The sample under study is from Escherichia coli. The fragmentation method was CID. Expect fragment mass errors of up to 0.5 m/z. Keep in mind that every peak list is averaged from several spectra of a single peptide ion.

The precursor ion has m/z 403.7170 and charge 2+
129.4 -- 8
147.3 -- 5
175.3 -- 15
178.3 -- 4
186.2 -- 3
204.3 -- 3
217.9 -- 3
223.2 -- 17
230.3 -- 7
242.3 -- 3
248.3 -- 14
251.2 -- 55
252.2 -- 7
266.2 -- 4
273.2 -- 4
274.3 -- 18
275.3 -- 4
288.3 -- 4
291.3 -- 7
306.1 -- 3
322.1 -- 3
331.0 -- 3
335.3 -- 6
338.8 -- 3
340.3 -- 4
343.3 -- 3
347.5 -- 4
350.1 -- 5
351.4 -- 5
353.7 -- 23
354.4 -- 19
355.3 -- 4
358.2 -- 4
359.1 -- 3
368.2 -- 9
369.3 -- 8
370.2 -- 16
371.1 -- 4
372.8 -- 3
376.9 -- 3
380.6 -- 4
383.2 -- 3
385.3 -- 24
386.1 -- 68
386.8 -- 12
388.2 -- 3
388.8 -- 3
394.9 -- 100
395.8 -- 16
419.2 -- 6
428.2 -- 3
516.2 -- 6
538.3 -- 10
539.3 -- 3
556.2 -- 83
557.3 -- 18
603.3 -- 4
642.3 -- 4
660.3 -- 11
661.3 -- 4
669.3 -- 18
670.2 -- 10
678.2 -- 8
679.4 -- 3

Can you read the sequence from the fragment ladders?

Since the precursor at m/z 403.7170 has charge 2+, its neutral mass is 805.419 Da.

y series, C-terminal end first, starting from the mass of water plus a proton (19.018):
y(n) 419.2: +400.2 = unidentified residues
y(n) 556.2: +137.0 = H
y(n) 669.3: +113.1 = L/I
Gap between the last y ion and the whole peptide (MH+): 137.1 = H

We read the b series from the N-terminus, starting from a proton (1.007):
b2 251.2: +250.2 = possibly C + F, or C + M(+15.99), or H + L/I, or S + Y (order not shown)
b3 388.2: +137.0 = H
b4 516.2: +128.0 = K/Q
b5 603.3: +87.1 = S
b6 660.3: +57.0 = G
Difference between MH+ less water and the last b ion: 128.1 = K/Q

Match = HLHQSGK, mass (calc.) = 805.419 Da. Note that the steps do not separate L from I or K from Q.

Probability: 0.99
Fragment matches: 419.2 = y4; 556.2 = y5 +H; 669.3 = y6 +L; 251.2 = b2 +HL; 388.2 = b3 +H; 516.2 = b4 +Q; 603.3 = b5 +S; 660.3 = b6 +G; 538.3 = y5-18; 370.2 = b3-18; 642.3 = b6-18; 223.2 = a2; 394.9 = p-18^2; 371.1 = b3-18 M+1; 557.3 = y5 M+1; 661.3 = b6 M+1; 670.2 = y6 M+1